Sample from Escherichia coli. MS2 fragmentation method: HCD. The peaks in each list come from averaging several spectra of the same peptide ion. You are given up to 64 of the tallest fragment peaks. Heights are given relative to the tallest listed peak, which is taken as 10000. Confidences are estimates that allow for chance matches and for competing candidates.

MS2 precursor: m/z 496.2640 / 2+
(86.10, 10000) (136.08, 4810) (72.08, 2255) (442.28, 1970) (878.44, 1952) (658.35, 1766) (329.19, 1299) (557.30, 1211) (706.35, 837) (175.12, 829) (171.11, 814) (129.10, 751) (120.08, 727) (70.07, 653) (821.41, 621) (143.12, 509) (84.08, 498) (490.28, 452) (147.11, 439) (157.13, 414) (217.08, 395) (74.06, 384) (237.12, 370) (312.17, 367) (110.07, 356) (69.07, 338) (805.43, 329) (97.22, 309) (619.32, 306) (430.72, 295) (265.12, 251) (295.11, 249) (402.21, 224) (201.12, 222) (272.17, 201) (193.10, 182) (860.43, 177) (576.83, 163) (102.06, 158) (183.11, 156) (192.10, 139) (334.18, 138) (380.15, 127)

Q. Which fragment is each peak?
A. y1 (175.12) | y3 (329.19) | y4 (442.28) | y5 (557.30) | y6 (658.35) | y7 (821.41) | y8 (878.44) | b2 (171.11) | b3 (334.18) | y3-17 (312.17) | y7-18^2 (402.21) | y8-18 (860.43) | y8-18^2 (430.72) | a2 (143.12) | internal-TD (217.08) | internal-YT-28 (237.12) | internal-YT (265.12) | internal-YTD (380.15) | Imm-P (70.07) | Imm-T (74.06) | Imm-L/I (86.10) | Imm-Y (136.08)

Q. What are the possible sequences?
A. IGYTDLPGR
Estimated probability: 0.99

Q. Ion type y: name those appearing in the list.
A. y1, y3, y4, y5, y6, y7 and y8.